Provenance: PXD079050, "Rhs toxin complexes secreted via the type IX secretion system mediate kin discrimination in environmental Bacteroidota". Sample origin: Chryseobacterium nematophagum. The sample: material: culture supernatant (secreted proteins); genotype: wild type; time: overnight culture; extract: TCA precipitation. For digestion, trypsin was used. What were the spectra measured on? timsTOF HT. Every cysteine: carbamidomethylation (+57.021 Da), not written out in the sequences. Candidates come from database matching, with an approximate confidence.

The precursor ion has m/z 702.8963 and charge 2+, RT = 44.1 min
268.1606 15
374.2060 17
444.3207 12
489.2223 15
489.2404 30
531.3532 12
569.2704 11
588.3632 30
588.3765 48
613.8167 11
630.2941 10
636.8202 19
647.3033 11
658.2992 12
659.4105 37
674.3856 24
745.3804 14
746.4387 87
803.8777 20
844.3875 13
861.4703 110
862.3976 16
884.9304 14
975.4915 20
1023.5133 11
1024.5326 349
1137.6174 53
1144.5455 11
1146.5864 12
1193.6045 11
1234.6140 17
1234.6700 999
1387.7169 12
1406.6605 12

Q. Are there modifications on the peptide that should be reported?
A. Yes, deamidation on N6.

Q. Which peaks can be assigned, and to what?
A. b3 268.1606, PIY internal 374.2060, y4 444.3207, y5 531.3532, y6 588.3765, PIYN[Deamidated]SA internal 647.3033, y7 659.4105, y13^2 674.3856, y8 746.4387, y9 861.4703, y10 1024.5326, y11 1137.6174, y12 1234.6700

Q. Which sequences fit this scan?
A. GIPIYN[Deamidated]SAGSALIK - 99%

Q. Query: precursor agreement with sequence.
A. Theoretical m/z 702.8903; mass error +8.5 ppm.

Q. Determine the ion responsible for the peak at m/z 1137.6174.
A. m/z: 1137.6174 | Ion: y11 | Description: the last 11 residues (IYNSAGSALIK), charge 1+